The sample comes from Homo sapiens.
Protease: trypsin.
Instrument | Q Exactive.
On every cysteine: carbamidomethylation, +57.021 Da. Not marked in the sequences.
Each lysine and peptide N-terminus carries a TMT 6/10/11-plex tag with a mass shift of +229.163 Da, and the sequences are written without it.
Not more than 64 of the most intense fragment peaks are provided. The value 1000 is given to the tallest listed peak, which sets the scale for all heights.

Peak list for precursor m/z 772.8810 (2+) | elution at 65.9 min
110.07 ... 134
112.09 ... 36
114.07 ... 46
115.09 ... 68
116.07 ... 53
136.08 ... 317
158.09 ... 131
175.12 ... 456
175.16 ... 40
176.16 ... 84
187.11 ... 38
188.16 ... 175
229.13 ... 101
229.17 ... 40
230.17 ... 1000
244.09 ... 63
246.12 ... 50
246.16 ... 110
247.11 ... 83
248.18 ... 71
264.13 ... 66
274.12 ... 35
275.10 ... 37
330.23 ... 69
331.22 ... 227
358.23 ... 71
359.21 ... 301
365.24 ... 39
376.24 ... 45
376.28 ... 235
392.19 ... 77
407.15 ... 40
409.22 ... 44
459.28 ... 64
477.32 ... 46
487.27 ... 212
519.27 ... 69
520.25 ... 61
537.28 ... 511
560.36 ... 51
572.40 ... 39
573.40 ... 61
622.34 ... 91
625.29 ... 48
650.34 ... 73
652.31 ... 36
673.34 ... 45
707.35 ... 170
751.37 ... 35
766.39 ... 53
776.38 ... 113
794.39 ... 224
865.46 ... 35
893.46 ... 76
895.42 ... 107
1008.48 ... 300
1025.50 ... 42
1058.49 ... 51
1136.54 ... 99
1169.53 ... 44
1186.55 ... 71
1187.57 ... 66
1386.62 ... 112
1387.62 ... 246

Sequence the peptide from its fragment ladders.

Precursor m/z 772.8810, charge 2+, neutral mass 1543.747 Da.

The y ions, taken from the C-terminus, build up from water plus a proton (19.018):
y1 175.12: +156.10 = R
y2 246.16: +71.04 = A
y3 409.22: +163.06 = Y
y4 537.28: +128.06 = Q
y5 652.31: +115.03 = D
y6 751.37: +99.06 = V
y8 895.42: +144.05 = perhaps G + S (order unknown)
y9 1058.49: +163.07 = Y
y10 1186.55: +128.06 = Q
From the final y ion to the whole peptide (MH+): 358.20 = E with the terminal +229.16

b ladder as read from the N-terminus, with a proton (1.007) as the base:
b1 359.21: +358.20 = E with the terminal +229.16
b2 487.27: +128.06 = Q
b3 650.34: +163.07 = Y
b4 707.35: +57.01 = G
b5 794.39: +87.04 = S
b6 893.46: +99.07 = V
b7 1008.48: +115.02 = D
b8 1136.54: +128.06 = Q
From the final b ion to the full peptide (MH+, water subtracted): 390.20 = an unread stretch

EQYGSVDQYAR, calculated mass 1543.747 Da, is the peptide that was matched.

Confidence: 99%
Annotated peaks:
* 112.09 = immonium R-NH3
* 136.08 = immonium Y
* 158.09 = y1-NH3
* 175.12 = y1
* 187.11 = internal-SV
* 229.13 = y2-NH3
* 230.17 = cleaved tag
* 244.09 = internal-DQ
* 246.16 = y2
* 331.22 = a1
* 359.21 = b1
* 392.19 = y3-NH3
* 407.15 = internal-DQY
* 409.22 = y3
* 459.28 = a2
* 487.27 = b2
* 519.27 = y4-H2O
* 520.25 = y4-NH3
* 537.28 = y4
* 622.34 = a3
* 650.34 = b3
* 652.31 = y5
* 707.35 = b4
* 751.37 = y6
* 766.39 = a5
* 776.38 = b5-H2O
* 794.39 = b5
* 865.46 = a6
* 893.46 = b6
* 895.42 = y8
* 1008.48 = b7
* 1058.49 = y9
* 1136.54 = b8
* 1169.53 = y10-NH3
* 1186.55 = y10